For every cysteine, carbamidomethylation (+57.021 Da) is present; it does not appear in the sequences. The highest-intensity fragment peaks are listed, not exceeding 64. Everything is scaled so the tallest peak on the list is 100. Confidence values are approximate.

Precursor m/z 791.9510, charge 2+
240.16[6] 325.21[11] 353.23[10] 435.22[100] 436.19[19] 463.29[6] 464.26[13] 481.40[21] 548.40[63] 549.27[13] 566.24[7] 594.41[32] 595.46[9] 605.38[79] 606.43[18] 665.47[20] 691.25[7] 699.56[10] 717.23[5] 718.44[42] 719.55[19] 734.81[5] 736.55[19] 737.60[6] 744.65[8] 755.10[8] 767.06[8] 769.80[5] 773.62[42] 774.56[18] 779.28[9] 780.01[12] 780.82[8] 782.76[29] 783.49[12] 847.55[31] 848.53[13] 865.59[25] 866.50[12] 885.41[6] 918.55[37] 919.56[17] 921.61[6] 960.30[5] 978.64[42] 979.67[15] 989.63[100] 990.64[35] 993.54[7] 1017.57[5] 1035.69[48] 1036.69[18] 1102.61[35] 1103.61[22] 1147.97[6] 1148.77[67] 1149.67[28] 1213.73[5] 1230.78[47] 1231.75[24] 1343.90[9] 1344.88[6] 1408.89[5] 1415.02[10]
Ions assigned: b3 = 240.16; a4 = 325.21; b4 = 353.23; y3 = 435.22; y3 iso1 = 436.19; b5-H2O = 463.29; b5-NH3 = 464.26; b5 = 481.40; y4 = 548.40; y4 iso1 = 549.27; b6 = 594.41; b6 iso1 = 595.46; y5 = 605.38; y5 iso1 = 606.43; b7 = 665.47; y6 = 718.44; y6 iso1 = 719.55; b8 = 736.55; b8 iso1 = 737.60; y7 = 847.55; b9 = 865.59; b9 iso1 = 866.50; y8 = 918.55; y8 iso1 = 919.56; b10 = 978.64; b10 iso1 = 979.67; y9 = 989.63; y9 iso1 = 990.64; b11-H2O = 1017.57; b11 = 1035.69; b11 iso1 = 1036.69; y10 = 1102.61; y10 iso1 = 1103.61; b12 = 1148.77; b12 iso1 = 1149.67; y11-NH3 = 1213.73; y11 = 1230.78; y11 iso1 = 1231.75; y12 = 1343.90; y12 iso1 = 1344.88; b14 = 1408.89; y13 = 1415.02
Peptide: PAAIQIAAELGLPYR
ID confidence: high
Modifications: none; Theoretical neutral mass: 1581.8879 Da; Precursor mass error: -0.3 ppm; Backbone bonds with an ion: 12 of 14; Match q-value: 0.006; Measured neutral mass: 1581.887 Da; Order taken from the database: P1-A2, P13-Y14

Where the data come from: Organism: Chlamydomonas reinhardtii. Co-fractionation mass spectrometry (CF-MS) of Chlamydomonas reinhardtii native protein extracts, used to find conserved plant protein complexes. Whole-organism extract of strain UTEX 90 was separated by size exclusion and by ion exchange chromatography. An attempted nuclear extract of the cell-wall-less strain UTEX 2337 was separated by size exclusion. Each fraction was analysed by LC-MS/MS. Native lysis (liquid N2 grinding, freeze-thaw, NP40 buffer, sonication) or CelLytic PN nuclear extraction; SEC (BioSep-SEC-s4000) or mixed-bed ion exchange (PolyWAX-PolyWAX-PolyCAT); trypsin digestion (SP3 or in solution); C18 desalting; 75 min topspeed CID LC-MS/MS on Orbitrap Fusion or Fusion Lumos. Proteins were proteolysed with trypsin. Fragment tolerance: 0.5 m/z.